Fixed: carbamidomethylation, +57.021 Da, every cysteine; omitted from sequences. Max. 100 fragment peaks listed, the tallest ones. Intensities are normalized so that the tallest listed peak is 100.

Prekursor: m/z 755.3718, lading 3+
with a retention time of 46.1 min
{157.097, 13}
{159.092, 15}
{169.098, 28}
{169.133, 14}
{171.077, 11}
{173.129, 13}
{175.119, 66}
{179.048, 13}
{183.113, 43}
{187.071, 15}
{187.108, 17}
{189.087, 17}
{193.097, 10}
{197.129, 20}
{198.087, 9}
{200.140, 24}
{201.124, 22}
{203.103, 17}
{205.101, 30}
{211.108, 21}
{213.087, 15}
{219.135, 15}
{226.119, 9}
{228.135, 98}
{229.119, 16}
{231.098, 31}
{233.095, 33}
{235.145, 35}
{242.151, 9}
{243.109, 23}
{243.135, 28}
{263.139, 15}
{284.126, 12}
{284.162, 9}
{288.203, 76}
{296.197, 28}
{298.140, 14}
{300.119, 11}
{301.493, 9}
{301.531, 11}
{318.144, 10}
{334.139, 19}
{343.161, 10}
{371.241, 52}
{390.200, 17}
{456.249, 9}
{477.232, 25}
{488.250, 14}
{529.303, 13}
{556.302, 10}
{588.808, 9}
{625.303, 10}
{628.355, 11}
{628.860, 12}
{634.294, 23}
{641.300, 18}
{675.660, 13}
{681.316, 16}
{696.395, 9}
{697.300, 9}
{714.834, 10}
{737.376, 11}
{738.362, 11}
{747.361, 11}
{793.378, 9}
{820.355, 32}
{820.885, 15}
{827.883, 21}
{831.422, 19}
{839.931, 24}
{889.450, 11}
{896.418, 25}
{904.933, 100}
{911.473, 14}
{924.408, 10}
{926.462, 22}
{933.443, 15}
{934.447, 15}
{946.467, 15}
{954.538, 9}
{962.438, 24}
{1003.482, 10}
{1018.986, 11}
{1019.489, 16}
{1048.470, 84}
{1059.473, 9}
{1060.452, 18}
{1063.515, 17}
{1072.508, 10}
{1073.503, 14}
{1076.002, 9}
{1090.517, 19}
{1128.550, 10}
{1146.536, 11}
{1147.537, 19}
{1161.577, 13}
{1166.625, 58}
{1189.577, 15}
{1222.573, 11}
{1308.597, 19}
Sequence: LNIDPAFAERNVNEGFSGGEK
ID confidence: secure, 99%
PTMs: none
Monoisotopic mass: 2263.0869 Da
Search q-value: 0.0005
Interpreted peaks:
200.140  a2
211.108  b2-NH3
228.135  b2
284.126  internal-DPA
334.139  internal-EGF
343.161  internal-NID
390.200  y4
456.249  b4
477.232  y5
681.316  y7
738.362  y14-H2O++
747.361  y14++
820.885  y15++
896.418  y17-NH3++
904.933  y17++
924.408  y9
962.438  y18++
1018.986  y19++
1019.489  y19++ isotope
1076.002  y20++

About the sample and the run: Sample organism: Streptomyces peucetius subsp. caesius. enzyme=trypsin. Fragmentation: HCD; instrument: Q Exactive HF.